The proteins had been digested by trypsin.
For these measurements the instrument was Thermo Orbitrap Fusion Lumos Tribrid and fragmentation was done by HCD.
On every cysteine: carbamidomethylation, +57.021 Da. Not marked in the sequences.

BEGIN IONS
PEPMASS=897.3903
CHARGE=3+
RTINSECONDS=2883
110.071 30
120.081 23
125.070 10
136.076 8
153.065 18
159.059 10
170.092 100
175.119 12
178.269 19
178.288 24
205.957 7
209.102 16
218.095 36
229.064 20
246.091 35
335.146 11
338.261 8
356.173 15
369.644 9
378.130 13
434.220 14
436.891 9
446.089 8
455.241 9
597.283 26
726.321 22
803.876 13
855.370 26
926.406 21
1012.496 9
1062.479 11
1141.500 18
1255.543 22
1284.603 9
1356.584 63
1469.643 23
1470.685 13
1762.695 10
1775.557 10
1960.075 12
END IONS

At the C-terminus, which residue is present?
R, that is, arginine.

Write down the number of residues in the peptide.
Residue count: 23.

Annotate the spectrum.
* 175.119 = y1
* 335.146 = y2
* 434.220 = y3
* 597.283 = y4
* 726.321 = y5
* 855.370 = y6
* 926.406 = y7
* 1141.500 = y9
* 1255.543 = y10
* 1356.584 = y11
* 803.876 = y13++
* 246.091 = b2
* 209.102 = y3-NH3++
* 229.064 = b2-NH3
* 218.095 = a2
* 356.173 = int FAH
* 378.130 = int DFD
* 455.241 = int VFAH
* 110.071 = imm H
* 120.081 = imm F
* 136.076 = imm Y

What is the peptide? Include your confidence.
NMGSDFDVFAHITNNTAEEYVCR
How sure: 0.99
Lower-ranked matches: n/a